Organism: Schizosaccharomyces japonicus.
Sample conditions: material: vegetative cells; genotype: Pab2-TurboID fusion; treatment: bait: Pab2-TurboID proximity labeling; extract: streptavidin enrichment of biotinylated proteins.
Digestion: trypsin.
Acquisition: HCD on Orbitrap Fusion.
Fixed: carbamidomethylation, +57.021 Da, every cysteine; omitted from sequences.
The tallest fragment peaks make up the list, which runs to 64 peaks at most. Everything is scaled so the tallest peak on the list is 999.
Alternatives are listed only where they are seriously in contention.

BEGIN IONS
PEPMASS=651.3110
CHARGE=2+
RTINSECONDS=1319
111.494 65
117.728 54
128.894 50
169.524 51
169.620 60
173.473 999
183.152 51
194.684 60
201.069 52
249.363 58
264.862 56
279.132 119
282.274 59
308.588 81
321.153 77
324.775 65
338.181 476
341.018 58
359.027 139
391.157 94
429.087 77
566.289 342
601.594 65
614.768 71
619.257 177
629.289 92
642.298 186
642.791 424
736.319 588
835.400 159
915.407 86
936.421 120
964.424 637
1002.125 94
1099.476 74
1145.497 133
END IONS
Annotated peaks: y2 +YR 338.181 | y4 +VE 566.289 | y7 +AYD 915.407 | y9 +TE 1145.497 | b6 736.319 | b7 +V 835.400 | b8 +E 964.424 | y2-NH3 321.153 | prec-H2O^2 642.298 | prec-NH3^2 642.791
Suggested sequence: RTEAYDVEYR (prob. 0.99)
Modifications: none
Calculated mass: 1300.6048 Da
Precursor error: +2.0 ppm
Bond coverage: 5 of 9
Protein's organism: Schizosaccharomyces japonicus